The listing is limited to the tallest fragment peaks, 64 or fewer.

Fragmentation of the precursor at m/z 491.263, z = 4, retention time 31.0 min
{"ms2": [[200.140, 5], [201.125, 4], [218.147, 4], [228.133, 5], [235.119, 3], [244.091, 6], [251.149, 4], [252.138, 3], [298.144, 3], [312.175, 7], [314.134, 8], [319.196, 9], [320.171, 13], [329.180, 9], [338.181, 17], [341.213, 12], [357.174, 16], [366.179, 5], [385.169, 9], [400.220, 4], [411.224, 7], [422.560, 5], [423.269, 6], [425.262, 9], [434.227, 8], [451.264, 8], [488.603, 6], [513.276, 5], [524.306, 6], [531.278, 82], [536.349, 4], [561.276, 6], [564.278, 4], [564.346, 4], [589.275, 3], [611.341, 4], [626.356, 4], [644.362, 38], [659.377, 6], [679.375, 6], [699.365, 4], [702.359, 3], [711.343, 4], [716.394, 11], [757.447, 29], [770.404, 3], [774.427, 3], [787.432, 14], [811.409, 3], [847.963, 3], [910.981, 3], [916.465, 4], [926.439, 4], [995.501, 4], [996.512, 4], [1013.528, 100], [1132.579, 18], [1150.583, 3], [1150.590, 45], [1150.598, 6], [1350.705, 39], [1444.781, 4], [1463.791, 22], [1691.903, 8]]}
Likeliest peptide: AAGADLISIHPEAGPHLHR - 50% or AAGADIISIHPEAGPHLHR - 50%
I/L variants: identical fragment masses.
Observed mass: 1961.023 Da
Peaks accounted for, assuming the first:
- 1013.528: y9
- 1350.705: y12
- 1463.791: y13
- 1132.579: y10-H2O
- 338.181: SIH internal
- 357.174: GADL internal
- 787.432: y7
- 320.171: SIH-H2O internal
- 716.394: y6
- 425.262: y3
- 451.264: ISIH internal
- 1691.903: y15
- 312.175: y2
- 488.603: y13+++
- 244.091: GAD internal
- 659.377: y5
- 916.465: y8
- 996.512: y9-NH3
- 995.501: y9-H2O
- 699.365: b8
- 770.404: y7-NH3
- 1150.583: y10
- 589.275: PEAGPH internal

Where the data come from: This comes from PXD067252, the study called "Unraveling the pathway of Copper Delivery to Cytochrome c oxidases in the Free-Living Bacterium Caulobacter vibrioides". The biological source of the sample is Caulobacter vibrioides NA1000. Recorded for this sample: strain: NA1000; material: whole cells. The proteins had been digested by trypsin. Spectra from timsTOF Pro.